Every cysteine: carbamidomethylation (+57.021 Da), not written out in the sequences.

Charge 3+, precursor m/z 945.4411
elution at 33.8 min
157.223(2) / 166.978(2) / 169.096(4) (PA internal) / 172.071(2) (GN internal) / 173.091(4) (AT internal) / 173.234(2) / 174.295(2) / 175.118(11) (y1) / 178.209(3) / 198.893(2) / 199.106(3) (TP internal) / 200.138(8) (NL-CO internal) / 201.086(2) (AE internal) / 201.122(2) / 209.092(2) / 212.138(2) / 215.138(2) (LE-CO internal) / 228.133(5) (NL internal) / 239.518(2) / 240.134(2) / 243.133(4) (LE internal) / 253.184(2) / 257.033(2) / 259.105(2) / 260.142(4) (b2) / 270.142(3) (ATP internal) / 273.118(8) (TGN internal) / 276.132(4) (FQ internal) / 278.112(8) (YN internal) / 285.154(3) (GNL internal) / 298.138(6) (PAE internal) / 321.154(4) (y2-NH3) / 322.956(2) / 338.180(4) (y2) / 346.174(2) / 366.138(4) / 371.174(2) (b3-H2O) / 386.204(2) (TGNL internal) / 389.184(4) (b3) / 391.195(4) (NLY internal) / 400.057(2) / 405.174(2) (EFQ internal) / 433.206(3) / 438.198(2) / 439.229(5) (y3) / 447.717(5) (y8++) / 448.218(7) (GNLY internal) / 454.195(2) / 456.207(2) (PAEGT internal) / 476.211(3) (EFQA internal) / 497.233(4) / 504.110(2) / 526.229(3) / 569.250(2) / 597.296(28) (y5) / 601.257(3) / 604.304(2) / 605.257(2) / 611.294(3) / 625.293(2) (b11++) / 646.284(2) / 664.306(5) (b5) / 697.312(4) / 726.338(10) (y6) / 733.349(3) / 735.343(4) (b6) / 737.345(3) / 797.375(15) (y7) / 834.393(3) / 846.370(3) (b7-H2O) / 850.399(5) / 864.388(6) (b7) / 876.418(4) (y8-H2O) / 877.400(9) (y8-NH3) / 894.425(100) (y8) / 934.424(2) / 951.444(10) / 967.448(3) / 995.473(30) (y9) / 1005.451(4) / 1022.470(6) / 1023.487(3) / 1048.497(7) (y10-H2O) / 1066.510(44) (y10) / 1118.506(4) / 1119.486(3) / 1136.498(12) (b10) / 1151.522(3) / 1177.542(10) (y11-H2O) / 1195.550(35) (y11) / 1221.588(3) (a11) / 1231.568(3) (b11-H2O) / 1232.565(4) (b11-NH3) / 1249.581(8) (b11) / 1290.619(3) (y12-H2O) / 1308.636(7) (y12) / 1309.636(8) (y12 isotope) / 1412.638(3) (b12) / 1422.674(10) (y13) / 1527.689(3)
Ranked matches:
1. MKEFQAETGNLYNLEATPAEGTTYR (99%)
PTMs: none; Error: -7.5 ppm; Intensity explained: 80%; Cleavages seen: 19 of 24; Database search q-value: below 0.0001; Residues whose order the peaks leave open: M1-K2, F4-Q5, T8-N10, G21-T22

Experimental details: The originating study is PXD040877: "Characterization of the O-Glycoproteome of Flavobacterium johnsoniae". This sample is of Flavobacterium johnsoniae UW101 origin. Sample details: strain: UW101; material: soluble fraction; extract: SDS-PAGE gel bands, trypsin digest. Protein cleavage by trypsin. Instrument = Orbitrap Fusion Lumos.